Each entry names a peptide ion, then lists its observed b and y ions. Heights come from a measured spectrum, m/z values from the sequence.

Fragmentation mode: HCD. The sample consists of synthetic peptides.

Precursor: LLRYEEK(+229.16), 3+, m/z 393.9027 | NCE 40
192.14 ... 1 b_3^2
227.18 ... 5 b_2
253.16 ... 100 y_2^2
338.19 ... 2 b_5^2
376.28 ... 86 y_1
383.28 ... 20 b_3
477.27 ... 27 y_5^2
505.32 ... 48 y_2
533.81 ... 46 y_6^2
546.34 ... 2 b_4
634.36 ... 24 y_3
675.38 ... 4 b_5
797.42 ... 41 y_4

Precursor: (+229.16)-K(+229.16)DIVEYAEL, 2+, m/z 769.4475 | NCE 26
132.10 ... 1 y_1
261.14 ... 2 y_2
332.18 ... 1 y_3
457.81 ... 14 b_4^2
495.24 ... 1 y_4
522.33 ... 44 b_5^2
587.43 ... 2 b_1
603.86 ... 55 b_6^2
639.38 ... 68 b_7^2
702.46 ... 4 b_2
703.90 ... 100 b_8^2
815.54 ... 3 b_3
914.61 ... 4 b_4
1043.65 ... 6 b_5
1206.71 ... 3 b_6
1277.75 ... 3 b_7

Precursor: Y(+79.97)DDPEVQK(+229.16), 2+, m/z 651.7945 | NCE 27
359.06 ... 8 b_2
376.28 ... 41 y_1
415.25 ... 100 y_5^2
472.77 ... 15 y_6^2
474.09 ... 6 b_3
504.33 ... 91 y_2
571.14 ... 5 b_4
603.40 ... 36 y_3
700.19 ... 15 b_5
732.45 ... 6 y_4
799.25 ... 25 b_6
829.50 ... 16 y_5
927.31 ... 6 b_7

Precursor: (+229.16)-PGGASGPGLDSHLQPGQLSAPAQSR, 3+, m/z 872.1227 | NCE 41
175.12 ... 29 y_1
262.15 ... 4 y_2
384.24 ... 7 b_2
441.27 ... 12 b_3
512.30 ... 19 b_4
558.30 ... 29 y_5
599.34 ... 29 b_5
629.34 ... 16 y_6
631.82 ... 24 b_12^2
656.36 ... 57 b_6
716.37 ... 24 y_7
752.39 ... 11 b_14^2
810.43 ... 46 b_8
829.45 ... 16 y_8
923.51 ... 18 b_9
957.51 ... 5 y_9
1014.53 ... 16 y_10
1038.54 ... 67 b_10
1111.59 ... 100 y_11
1125.57 ... 58 b_11
1239.64 ... 14 y_12
1352.73 ... 9 y_13

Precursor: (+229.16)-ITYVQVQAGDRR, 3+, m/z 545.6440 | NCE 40
166.11 ... 90 y_2^2
175.12 ... 46 y_1
287.66 ... 5 y_5^2
331.22 ... 27 y_2
343.25 ... 20 b_1
351.69 ... 6 y_6^2
401.22 ... 7 y_7^2
444.30 ... 50 b_2
446.25 ... 3 y_3
465.25 ... 4 y_8^2
503.27 ... 3 y_4
574.31 ... 8 y_5
596.32 ... 3 y_10^2
607.37 ... 100 b_3
646.84 ... 13 y_11^2
702.36 ... 7 y_6
706.43 ... 67 b_4
730.91 ... 6 b_11^2
801.43 ... 4 y_7
834.49 ... 45 b_5
929.49 ... 3 y_8
933.56 ... 10 b_6
1304.70 ... 6 b_10

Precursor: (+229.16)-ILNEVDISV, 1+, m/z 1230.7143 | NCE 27
343.25 ... 16 b_1
456.34 ... 20 b_2
570.38 ... 12 b_3
699.42 ... 37 b_4
798.49 ... 44 b_5
888.47 ... 2 y_8
913.52 ... 100 b_6
1026.60 ... 89 b_7
1113.64 ... 33 b_8

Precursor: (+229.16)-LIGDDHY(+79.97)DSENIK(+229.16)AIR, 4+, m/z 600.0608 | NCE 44
175.12 ... 100 y_1
288.20 ... 16 y_2
343.25 ... 92 b_1
358.75 ... 8 y_4^2
359.24 ... 21 y_3
415.29 ... 6 y_5^2
440.74 ... 27 b_6^2
456.34 ... 30 b_2
472.32 ... 15 y_6^2
513.36 ... 15 b_3
536.84 ... 6 y_7^2
552.28 ... 7 y_11^3
562.25 ... 7 b_7^2
580.35 ... 32 y_8^2
590.62 ... 1 y_12^3
619.77 ... 11 b_8^2
628.39 ... 54 b_4
637.87 ... 21 y_9^2
663.28 ... 3 b_9^2
680.33 ... 2 b_13^3
716.50 ... 3 y_4
727.81 ... 3 b_10^2
743.41 ... 94 b_5
759.38 ... 9 y_10^2
784.83 ... 2 b_11^2
827.91 ... 1 y_11^2
829.58 ... 2 y_5
880.47 ... 3 b_6

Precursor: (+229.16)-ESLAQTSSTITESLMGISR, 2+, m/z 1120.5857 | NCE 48
175.12 ... 34 y_1
262.15 ... 11 y_2
359.21 ... 82 b_1
375.24 ... 5 y_3
432.26 ... 10 y_4
446.24 ... 100 b_2
559.33 ... 56 b_3
563.30 ... 8 y_5
630.37 ... 43 b_4
676.38 ... 4 y_6
758.42 ... 24 b_5
763.41 ... 17 y_7
859.47 ... 9 b_6
892.46 ... 3 y_8
946.50 ... 5 b_7
993.50 ... 3 y_9
1033.54 ... 3 b_8
1106.59 ... 5 y_10